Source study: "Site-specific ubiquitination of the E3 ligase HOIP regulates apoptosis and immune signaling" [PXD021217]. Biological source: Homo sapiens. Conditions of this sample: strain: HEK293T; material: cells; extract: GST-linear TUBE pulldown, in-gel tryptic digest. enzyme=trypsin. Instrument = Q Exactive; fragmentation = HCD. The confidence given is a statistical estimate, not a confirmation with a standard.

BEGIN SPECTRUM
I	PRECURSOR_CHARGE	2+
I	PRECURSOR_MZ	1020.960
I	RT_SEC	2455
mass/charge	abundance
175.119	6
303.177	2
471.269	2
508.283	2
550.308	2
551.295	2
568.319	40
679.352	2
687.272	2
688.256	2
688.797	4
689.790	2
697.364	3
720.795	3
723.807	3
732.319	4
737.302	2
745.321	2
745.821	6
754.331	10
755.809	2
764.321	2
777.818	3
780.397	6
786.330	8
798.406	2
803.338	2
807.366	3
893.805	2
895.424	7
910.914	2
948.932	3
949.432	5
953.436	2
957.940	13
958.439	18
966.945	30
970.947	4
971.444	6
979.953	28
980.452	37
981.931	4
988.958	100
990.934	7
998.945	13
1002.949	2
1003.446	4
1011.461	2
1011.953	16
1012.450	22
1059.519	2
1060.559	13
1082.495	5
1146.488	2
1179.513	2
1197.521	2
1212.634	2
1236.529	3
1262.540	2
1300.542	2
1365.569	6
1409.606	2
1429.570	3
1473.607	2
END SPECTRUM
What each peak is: y1 +R (175.119), y3 +GA (303.177), y5 +PA (471.269), y6 +P (568.319), y7 +E (697.364), y8 +T (798.406), y10 +FN (1059.519), b12 (1473.607), y6-17 (551.295), y7-18 (679.352), y8-18 (780.397), y9-17 (895.424), b10-64 (1179.513), b12-64 (1409.606), precursor-64(2+) (988.958), precursor-18(2+) (1011.953), precursor-17(2+) (1012.450)
Top candidate: LLQDNNVM(ox)FNTEPPAGAR plus a calcium ion in place of two protons (+37.947 Da), site not determined [40%]